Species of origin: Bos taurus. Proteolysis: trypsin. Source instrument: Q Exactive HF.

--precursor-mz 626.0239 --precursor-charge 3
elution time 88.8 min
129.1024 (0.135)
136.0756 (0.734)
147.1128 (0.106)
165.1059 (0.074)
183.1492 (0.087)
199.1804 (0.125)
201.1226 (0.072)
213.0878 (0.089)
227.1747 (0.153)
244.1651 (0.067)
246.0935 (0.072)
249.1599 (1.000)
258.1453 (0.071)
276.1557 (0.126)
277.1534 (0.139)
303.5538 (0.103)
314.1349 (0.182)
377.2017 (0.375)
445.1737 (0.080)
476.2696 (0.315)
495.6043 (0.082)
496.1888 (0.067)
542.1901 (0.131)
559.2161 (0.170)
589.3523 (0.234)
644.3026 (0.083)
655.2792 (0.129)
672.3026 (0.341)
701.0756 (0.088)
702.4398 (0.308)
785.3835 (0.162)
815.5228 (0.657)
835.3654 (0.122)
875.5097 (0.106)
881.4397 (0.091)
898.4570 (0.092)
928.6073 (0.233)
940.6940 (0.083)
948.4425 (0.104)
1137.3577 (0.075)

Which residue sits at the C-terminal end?
That is lysine (K).

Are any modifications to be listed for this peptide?
Modifications to report: none.

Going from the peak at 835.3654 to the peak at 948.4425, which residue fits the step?
The observed gap, 113.0771, agrees with the residue mass of leucine or isoleucine (L/I), 113.0841.

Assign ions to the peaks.
147.11,y1
276.16,y2
377.20,y3
476.27,y4
589.35,y5
702.44,y6
815.52,y7
928.61,y8
277.15,b2
835.37,b7
948.44,b8
129.10,y1-18
258.15,y2-18
249.16,a2
199.18,int. LI-28
201.12,int. VT
213.09,int. PD
227.17,int. LI
314.13,int. PDT
445.17,int. PDTM
559.22,int. PDTMN
672.30,int. PDTMNL
136.08,imm Y

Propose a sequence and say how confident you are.
YIPDTMNLILLLVTEK
How sure: 99%

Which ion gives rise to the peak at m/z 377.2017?
The identity of the m/z 377.2017 peak is y3: the last 3 residues (TEK), charge 1+.